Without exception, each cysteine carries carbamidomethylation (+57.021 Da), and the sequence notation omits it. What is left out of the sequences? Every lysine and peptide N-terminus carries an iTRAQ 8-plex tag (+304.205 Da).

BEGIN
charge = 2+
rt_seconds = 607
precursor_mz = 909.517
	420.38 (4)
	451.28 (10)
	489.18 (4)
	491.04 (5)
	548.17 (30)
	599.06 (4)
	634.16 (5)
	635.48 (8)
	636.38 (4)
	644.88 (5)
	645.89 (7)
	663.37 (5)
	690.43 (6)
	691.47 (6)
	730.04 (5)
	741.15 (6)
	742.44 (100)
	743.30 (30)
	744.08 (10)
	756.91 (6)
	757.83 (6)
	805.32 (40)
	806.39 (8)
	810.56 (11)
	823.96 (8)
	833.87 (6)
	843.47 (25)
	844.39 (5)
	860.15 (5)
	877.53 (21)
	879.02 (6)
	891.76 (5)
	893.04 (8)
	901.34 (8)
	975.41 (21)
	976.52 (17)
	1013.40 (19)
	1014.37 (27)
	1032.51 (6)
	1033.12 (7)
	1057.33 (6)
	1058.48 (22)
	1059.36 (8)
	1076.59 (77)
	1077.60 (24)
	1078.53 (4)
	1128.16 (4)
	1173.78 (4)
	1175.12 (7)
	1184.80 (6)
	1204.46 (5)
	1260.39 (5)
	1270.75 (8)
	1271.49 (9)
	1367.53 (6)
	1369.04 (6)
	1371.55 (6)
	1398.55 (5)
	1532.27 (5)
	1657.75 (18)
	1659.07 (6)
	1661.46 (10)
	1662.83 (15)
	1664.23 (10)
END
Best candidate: QDAADGITPPPK
Confidence: 0.99
PTMs: only the fixed ones
Molecular formula: C66[13C]14H132N20[15N]2O25
Theoretical neutral mass: 1817.0144 Da
Share of listed intensity explained: 55%
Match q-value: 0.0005
Source protein: ADP-ribosylation factor guanine nucleotide-exchange factor SEC7 (SEC7, P11075)
Measured neutral mass: 1817.019 Da
Order not fixed by the main ion series: Q1-D2, G6-I7
Ions assigned:
  451.28 y(1)
  548.17 b(2)
  690.43 b(4)
  742.44 y(4)
  743.30 y(4) isotope
  805.32 b(5)
  806.39 b(5) isotope
  843.47 y(5)
  975.41 b(7)
  976.52 b(7) isotope
  1013.40 y(7)
  1058.48 b(8)-H2O
  1059.36 b(8)-H2O isotope
  1076.59 b(8)
  1077.60 b(8) isotope

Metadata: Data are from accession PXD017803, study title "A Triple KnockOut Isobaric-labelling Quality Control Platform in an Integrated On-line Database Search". This sample is of Saccharomyces cerevisiae origin. Proteins were proteolysed with trypsin. Fragmentation: CID. MS2 resolution: low (0.5 m/z tolerance).